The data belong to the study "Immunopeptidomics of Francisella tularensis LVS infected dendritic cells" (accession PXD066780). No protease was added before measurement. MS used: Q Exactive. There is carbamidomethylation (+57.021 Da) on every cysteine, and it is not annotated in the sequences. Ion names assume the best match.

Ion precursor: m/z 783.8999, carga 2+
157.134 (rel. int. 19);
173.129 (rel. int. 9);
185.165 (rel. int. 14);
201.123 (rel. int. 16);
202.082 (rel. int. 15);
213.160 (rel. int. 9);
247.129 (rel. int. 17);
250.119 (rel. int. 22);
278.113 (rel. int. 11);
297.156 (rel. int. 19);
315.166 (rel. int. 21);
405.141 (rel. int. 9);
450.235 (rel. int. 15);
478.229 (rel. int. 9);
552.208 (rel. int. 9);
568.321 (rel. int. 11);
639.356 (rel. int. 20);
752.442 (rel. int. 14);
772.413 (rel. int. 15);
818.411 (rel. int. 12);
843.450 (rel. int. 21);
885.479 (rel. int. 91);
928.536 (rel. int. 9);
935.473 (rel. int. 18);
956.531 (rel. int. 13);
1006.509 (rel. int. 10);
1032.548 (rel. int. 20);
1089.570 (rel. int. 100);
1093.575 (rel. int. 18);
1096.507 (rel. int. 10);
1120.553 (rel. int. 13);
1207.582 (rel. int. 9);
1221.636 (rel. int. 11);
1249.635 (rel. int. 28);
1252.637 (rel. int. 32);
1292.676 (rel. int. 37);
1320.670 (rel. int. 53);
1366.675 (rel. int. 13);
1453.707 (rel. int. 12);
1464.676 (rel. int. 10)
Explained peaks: 173.129 = a2+; 201.123 = b2+; 202.082 = SN internal; 247.129 = y2+; 250.119 = NY-CO internal; 278.113 = NY internal; 297.156 = b3-H2O+; 315.166 = b3+; 450.235 = a4+; 478.229 = b4+; 568.321 = PRSVQ internal; 639.356 = PRSVQA internal; 885.479 = y8+; 935.473 = b8+; 1032.548 = y9+; 1089.570 = y10+; 1221.636 = a11+; 1249.635 = b11+; 1252.637 = y11+; 1292.676 = a12+; 1320.670 = b12+; 1366.675 = y12+; 1453.707 = y13+
Ranking:
1. ISNYGFPRSVQAID (confident, 99%)
Molecular formula: C70H107N19O22 | Calculated monoisotopic mass: 1565.7838 Da | Error: +0.9 ppm | Explained intensity: 74% | Backbone bonds with an ion: 9 of 13 | Protein: Neutrophil collagenase (Mmp8, O70138) | Position in protein: 365-378 | Organism: Mus musculus | Order not shown by the fragments: P7-R8, S9-Q11, I13-D14